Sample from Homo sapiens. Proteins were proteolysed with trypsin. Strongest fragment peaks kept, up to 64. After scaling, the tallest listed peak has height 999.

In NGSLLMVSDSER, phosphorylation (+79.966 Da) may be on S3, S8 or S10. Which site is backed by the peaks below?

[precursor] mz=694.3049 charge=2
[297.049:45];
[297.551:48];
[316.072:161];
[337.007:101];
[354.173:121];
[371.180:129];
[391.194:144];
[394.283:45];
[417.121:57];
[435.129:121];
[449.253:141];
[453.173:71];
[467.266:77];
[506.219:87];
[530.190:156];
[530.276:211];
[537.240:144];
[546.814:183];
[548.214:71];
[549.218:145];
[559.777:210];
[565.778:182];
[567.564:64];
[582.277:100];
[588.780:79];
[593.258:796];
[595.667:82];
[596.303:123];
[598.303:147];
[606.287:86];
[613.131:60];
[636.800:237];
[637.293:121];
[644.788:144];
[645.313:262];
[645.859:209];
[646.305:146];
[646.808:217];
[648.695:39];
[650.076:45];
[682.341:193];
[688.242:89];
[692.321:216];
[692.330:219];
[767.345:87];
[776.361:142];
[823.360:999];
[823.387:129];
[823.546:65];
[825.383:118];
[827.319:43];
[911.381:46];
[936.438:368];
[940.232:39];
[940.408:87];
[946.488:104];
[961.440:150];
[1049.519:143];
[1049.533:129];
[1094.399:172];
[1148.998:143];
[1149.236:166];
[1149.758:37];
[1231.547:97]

The observation of y(5) at 593.258, y(7) at 823.360 and y(8) at 936.438 is consistent with S3 and inconsistent with S8. Putting the modification on S3 matches y(5) at 593.258, y(7) at 823.360 and y(8) at 936.438; putting it on S10 does not. The location is S3: NGS(+79.97)LLMVSDSER.

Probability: 0.99
Ions assigned: 354.173 is b(4)-H3PO4, 391.194 is y(3), 435.129 is b(4)-NH3, 467.266 is b(5)-H3PO4, 506.219 is y(4), 548.214 is b(5)-NH3, 559.777 is y(10)-H3PO4^2, 593.258 is y(5), 598.303 is b(6)-H3PO4, 645.313 is precursor-H3PO4^2, 692.321 is y(6), 823.360 is y(7), 936.438 is y(8), 1049.533 is y(9)